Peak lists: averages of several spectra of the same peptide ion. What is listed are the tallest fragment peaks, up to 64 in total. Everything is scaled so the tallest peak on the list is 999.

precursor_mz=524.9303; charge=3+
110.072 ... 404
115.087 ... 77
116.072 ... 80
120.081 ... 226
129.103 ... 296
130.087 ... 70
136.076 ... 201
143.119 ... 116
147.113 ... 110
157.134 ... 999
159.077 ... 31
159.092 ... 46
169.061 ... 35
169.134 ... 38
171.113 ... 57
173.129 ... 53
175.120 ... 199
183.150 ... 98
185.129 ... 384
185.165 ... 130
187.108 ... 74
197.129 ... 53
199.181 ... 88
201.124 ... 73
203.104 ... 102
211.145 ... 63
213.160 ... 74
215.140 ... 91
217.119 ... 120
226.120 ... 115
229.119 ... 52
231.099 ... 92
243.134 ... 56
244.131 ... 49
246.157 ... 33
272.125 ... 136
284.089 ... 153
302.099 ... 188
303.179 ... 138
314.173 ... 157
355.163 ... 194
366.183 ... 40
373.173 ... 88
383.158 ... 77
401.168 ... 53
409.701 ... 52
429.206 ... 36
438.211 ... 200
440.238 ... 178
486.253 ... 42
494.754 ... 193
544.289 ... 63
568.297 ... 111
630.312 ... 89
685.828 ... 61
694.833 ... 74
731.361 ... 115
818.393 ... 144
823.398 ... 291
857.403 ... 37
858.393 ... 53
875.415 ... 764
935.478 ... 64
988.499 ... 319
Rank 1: ALEGDVLGSYQHGAR, probability 99%
Formula: C67H105N21O23
Explained intensity: 69%
Protein match: Elongation factor Ts (tsf, P0A6P1)
Protein positions: 137-151
Taxon: Escherichia coli
Annotated peaks:
110.072 ... 404 imm(H)
115.087 ... 77 ?
116.072 ... 80 ?
120.081 ... 226 ?
129.103 ... 296 ?
130.087 ... 70 ?
136.076 ... 201 imm(Y)
143.119 ... 116 internal LG-28
147.113 ... 110 ?
157.134 ... 999 a2
159.077 ... 31 ?
159.092 ... 46 ?
169.061 ... 35 ?
169.134 ... 38 ?
171.113 ... 57 internal LG
173.129 ... 53 ?
175.120 ... 199 y1
183.150 ... 98 ?
185.129 ... 384 b2
185.165 ... 130 internal VL-28
187.108 ... 74 ?
197.129 ... 53 ?
199.181 ... 88 ?
201.124 ... 73 ?
203.104 ... 102 ?
211.145 ... 63 ?
213.160 ... 74 internal VL
215.140 ... 91 internal LE-28
217.119 ... 120 ?
226.120 ... 115 ?
229.119 ... 52 ?
231.099 ... 92 ?
243.134 ... 56 internal LE
244.131 ... 49 ?
246.157 ... 33 y2
272.125 ... 136 internal GDV
284.089 ... 153 internal EGD-18
302.099 ... 188 internal EGD
303.179 ... 138 y3
314.173 ... 157 b3
355.163 ... 194 ?
366.183 ... 40 y6^2
373.173 ... 88 ?
383.158 ... 77 ?
401.168 ... 53 internal EGDV
409.701 ... 52 y7^2
429.206 ... 36 y8-18^2
438.211 ... 200 y8^2
440.238 ... 178 y4
486.253 ... 42 ?
494.754 ... 193 y9^2
544.289 ... 63 y10^2
568.297 ... 111 y5
630.312 ... 89 y12^2
685.828 ... 61 y13-18^2
694.833 ... 74 y13^2
731.361 ... 115 y6
818.393 ... 144 y7
823.398 ... 291 ?
857.403 ... 37 y8-18
858.393 ... 53 y8-17
875.415 ... 764 y8
935.478 ... 64 ?
988.499 ... 319 y9

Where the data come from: The sample was sourced from Escherichia coli. Fragmentation = HCD.